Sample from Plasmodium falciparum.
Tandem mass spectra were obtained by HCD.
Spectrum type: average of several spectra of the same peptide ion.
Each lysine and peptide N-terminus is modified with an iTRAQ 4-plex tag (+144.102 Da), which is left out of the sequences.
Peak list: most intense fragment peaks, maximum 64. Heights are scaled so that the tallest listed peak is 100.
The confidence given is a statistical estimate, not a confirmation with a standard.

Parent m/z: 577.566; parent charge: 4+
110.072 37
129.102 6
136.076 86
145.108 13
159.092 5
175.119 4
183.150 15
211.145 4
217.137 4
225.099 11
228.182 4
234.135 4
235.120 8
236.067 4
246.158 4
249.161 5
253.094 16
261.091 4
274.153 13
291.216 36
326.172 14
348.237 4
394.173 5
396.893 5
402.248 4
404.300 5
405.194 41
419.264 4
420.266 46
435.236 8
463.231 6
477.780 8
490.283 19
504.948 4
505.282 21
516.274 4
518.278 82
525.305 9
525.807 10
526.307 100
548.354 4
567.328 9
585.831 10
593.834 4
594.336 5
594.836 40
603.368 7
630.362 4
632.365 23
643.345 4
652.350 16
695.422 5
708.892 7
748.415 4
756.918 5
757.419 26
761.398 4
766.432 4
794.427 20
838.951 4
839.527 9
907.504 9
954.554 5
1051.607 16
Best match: EMILYPIDHPDKFEK
Estimated confidence: secure
Modifications: only the fixed ones | Chemical formula: C99[13C]9H167N22[15N]3O28S | Cleavages seen: 13 of 14 | Order not fixed by the main ion series: F13-E14
Peak identities:
  526.307 y6++
  136.076 immonium Y
  518.278 b3+
  405.194 b2+
  594.836 y7++
  110.072 immonium H
  291.216 y1+
  757.419 y10++
  505.282 y10+++
  794.427 b5+
  490.283 a3+
  253.094 internal DH
  1051.607 y6+
  652.350 y8++
  183.150 internal PI-CO
  326.172 internal PID
  145.108 whole tag
  274.153 b1+
  225.099 internal DH-CO
  585.831 y7-H2O++
  839.527 y4+
  567.328 y3+
  477.780 y5++
  435.236 y8+++
  235.120 internal HP
  708.892 y9++
  463.231 internal PIDH
  396.893 y7+++
  954.554 y5+
  766.432 a5+
  402.248 y2-H2O+
  748.415 y10-H2O++
  246.158 a1+
  211.145 internal PI
  838.951 y11++
  761.398 internal PDKFE
  643.345 y8-H2O++